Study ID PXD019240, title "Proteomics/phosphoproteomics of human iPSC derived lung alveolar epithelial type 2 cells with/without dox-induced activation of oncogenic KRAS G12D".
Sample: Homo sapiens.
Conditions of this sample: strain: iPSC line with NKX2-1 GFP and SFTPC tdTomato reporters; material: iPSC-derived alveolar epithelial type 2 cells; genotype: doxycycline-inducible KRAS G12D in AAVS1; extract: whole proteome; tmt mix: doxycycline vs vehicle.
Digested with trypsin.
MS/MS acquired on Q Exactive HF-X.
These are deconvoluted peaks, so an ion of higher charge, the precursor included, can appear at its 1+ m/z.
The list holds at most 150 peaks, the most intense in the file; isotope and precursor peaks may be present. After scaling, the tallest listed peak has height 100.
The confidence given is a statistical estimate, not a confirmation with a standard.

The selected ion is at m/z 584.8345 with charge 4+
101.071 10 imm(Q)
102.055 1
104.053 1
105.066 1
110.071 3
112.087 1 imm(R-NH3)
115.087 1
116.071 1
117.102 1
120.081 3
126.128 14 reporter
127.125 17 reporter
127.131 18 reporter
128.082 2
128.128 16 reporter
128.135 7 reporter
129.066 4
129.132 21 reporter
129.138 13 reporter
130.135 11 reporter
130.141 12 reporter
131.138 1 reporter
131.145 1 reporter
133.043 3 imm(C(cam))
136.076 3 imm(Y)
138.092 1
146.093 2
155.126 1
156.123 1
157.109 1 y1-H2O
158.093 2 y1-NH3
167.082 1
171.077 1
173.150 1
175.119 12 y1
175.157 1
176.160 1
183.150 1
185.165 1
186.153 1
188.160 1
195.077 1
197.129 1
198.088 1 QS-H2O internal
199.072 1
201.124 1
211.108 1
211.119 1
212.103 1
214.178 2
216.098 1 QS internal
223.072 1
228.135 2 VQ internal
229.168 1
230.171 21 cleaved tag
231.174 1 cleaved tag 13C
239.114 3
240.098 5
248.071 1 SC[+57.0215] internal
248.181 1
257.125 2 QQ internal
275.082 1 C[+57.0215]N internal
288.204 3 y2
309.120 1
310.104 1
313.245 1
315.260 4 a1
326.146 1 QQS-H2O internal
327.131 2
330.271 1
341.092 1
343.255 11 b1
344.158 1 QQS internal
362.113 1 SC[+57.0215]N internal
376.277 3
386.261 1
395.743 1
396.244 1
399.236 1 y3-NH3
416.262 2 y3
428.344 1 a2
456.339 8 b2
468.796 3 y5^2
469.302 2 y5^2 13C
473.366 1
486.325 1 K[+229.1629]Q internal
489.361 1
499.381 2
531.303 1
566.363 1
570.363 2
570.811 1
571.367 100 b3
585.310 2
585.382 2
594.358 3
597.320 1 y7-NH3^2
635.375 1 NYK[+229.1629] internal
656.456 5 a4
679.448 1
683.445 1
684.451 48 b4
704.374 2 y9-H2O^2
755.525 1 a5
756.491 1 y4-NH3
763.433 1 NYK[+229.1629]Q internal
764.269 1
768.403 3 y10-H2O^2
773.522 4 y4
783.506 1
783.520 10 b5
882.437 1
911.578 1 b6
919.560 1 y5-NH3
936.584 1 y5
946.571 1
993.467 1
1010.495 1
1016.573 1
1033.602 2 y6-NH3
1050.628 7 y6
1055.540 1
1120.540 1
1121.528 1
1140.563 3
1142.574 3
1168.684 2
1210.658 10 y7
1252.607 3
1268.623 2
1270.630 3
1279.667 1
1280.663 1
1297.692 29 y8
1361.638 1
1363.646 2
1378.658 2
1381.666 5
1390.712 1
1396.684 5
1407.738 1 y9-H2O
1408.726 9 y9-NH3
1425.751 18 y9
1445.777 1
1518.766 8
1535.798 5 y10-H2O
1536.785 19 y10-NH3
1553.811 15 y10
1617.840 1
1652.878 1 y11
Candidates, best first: {"[+229.1629]-LLDLVQQSC[+57.0215]NYK[+229.1629]QLR": "99%"}
Monoisotopic mass: 2335.3088 Da
Intensity explained: 81%
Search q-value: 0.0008
From protein: NHP2-like protein 1 (SNU13, P55769)
Protein positions: 22-36